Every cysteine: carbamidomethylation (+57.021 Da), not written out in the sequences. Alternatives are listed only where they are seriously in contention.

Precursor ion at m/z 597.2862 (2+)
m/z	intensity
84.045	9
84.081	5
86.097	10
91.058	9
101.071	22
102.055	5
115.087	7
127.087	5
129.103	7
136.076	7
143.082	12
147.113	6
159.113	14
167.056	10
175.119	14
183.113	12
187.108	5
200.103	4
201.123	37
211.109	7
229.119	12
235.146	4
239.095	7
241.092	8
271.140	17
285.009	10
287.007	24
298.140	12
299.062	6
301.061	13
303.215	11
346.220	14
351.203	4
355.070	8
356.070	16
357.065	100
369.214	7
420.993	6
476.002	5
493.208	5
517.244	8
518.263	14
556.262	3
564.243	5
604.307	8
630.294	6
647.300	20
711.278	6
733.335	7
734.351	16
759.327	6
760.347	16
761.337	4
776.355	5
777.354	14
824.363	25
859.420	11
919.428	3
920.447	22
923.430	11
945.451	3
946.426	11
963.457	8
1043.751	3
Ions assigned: y1 = 147.113, y4 = 493.208, y5 = 564.243, y6 = 711.278, y7 = 824.363, y8 = 923.430, b2 = 143.082, b3 = 271.140, y1-H2O = 129.103, y9-H2O 2+ = 517.244, a2 = 115.087, immonium E-H2O = 84.045, immonium K-NH3 = 84.081, immonium L/I = 86.097, immonium Q = 101.071, immonium E = 102.055
Matches:
  AAQVLM(+15.99)ACGEK | 0.99
Modifications: oxidation on M6
Chemical formula: C48H84N14O17S2
Error: -0.2 ppm
Explained intensity: 22%
Organism: Pseudomonas aeruginosa
Precursor neutral mass: 1192.558 Da
Order taken from the database: C8-E10

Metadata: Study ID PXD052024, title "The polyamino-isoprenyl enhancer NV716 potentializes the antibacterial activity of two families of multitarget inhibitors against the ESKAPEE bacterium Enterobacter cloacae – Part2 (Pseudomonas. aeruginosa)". Sample organism: Pseudomonas aeruginosa BWHPSA046. Conditions of this sample: strain: PAO1; material: total cell lysate; extract: streptavidin enrichment of desthiobiotin-clicked proteins. The protease used was trypsin. The mass spectrometer used for acquisition was Q Exactive Plus. Processing: isotope clusters collapsed and converted to charge 1; other peaks left as measured.